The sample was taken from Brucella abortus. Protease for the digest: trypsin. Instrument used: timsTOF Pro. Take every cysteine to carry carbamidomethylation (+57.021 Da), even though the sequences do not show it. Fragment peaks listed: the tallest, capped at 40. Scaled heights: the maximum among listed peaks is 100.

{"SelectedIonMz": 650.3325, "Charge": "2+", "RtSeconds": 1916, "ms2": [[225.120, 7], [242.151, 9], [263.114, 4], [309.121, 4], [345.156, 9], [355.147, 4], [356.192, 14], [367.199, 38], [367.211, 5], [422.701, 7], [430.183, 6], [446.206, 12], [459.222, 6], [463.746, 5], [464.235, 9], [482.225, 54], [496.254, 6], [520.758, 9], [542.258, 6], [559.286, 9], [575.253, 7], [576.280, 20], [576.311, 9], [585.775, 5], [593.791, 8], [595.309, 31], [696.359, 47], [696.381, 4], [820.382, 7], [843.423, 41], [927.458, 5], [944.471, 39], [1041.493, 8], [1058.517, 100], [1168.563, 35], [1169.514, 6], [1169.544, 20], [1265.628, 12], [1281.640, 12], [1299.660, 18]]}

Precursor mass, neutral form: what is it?
It is 1298.650 Da, since (m/z − 1.00728) × 2 gives that value.

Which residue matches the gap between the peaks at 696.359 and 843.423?
Peak-to-peak difference 147.064; matches phenylalanine (F), residue mass 147.068.

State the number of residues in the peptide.
The peptide is 11 residues long.

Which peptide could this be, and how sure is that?
LQNTFTIDYGK [99%]

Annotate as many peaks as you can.
242.151 -> b2 | 356.192 -> b3 | 367.199 -> y3 | 482.225 -> y4 | 520.758 -> y9-H2O²⁺ | 593.791 -> y10²⁺ | 595.309 -> y5 | 696.359 -> y6 | 843.423 -> y7 | 944.471 -> y8 | 1041.493 -> y9-NH3 | 1058.517 -> y9 | 1168.563 -> y10-H2O | 1169.544 -> y10-NH3 | 1299.660 -> precursor

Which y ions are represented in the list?
y3, y4, y5, y6, y7, y8, y9 and y10.

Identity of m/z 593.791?
That peak, m/z 593.791, is y10²⁺: the last 10 residues (QNTFTIDYGK), charge 2+.

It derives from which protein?
Heme transporter BhuA (bhuA, Q576D7), residues 330 to 340.

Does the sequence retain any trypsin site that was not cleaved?
Missed sites: 0.